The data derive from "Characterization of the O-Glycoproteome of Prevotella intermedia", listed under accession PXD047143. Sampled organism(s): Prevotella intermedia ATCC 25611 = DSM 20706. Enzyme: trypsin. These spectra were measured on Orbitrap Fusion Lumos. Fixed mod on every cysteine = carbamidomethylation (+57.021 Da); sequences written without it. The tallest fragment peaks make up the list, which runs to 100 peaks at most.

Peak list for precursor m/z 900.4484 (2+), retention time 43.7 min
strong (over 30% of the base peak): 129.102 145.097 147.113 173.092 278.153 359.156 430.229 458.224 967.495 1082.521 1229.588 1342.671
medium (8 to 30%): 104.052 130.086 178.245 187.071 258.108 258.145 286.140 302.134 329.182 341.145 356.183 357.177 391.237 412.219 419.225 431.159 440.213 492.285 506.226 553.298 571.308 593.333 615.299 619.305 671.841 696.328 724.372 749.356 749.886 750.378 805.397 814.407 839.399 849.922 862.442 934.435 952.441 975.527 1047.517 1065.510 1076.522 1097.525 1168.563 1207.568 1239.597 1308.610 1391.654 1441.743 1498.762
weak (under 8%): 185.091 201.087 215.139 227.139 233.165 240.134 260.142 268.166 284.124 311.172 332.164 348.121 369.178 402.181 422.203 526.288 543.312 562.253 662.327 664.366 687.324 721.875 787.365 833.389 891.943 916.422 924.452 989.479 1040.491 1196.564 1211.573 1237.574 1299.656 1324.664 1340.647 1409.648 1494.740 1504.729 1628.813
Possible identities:
1. TAEGVLFDKDMTTLMK (firm)
Elemental formula: C78H130N18O26S2; Mass error: -1.3 ppm; Explained intensity: 73%; Bonds covered: 15 of 15; Measured neutral mass: 1798.882 Da
Fragment ions:
m/z 1229.588: y10+
m/z 1342.671: y11+
m/z 359.156: b4+
m/z 173.092: b2+
m/z 278.153: y2+
m/z 430.229: a5+
m/z 1082.521: y9+
m/z 147.113: y1+
m/z 458.224: b5+
m/z 967.495: y8+
m/z 145.097: a2+
m/z 129.102: y1-H2O+
m/z 440.213: b5-H2O+
m/z 749.886: y13++
m/z 814.407: y14++
m/z 724.372: y6+
m/z 1498.762: y13+
m/z 839.399: y7+
m/z 593.333: y5+
m/z 671.841: y11++
m/z 286.140: int. EGV
m/z 341.145: b4-H2O+
m/z 492.285: y4+
m/z 553.298: b6-H2O+
m/z 130.086: y1-NH3+
m/z 187.071: int. EG
m/z 302.134: b3+
m/z 805.397: y14-H2O++
m/z 1207.568: b11+
m/z 1441.743: y12+
m/z 391.237: y3+
m/z 258.108: int. AEG
m/z 615.299: y10++
m/z 1391.654: b13-H2O+
m/z 1076.522: b10+
m/z 1308.610: b12+
m/z 696.328: b13-H2O++
m/z 571.308: b6+
m/z 104.052: immonium M
m/z 506.226: int. FDKD
m/z 849.922: y15++
m/z 357.177: int. AEGV
m/z 215.139: int. TL
m/z 891.943: parent-NH3++
m/z 1409.648: b13+
m/z 1324.664: y11-H2O+
m/z 1211.573: y10-H2O+
m/z 284.124: b3-H2O+
m/z 543.312: a6+
m/z 201.087: int. AE
m/z 260.142: y2-H2O+
m/z 348.121: int. DMT
m/z 1504.729: b14-H2O+
Probably mixed in: IAM[+15.9949]ETAAGNDFAFDLAK [z=2] - b3+ 332.164, b5+ 562.253, y6+ 664.366, y10+ 1097.525, y11+ 1168.563, y12+ 1239.597, y13+ 1340.647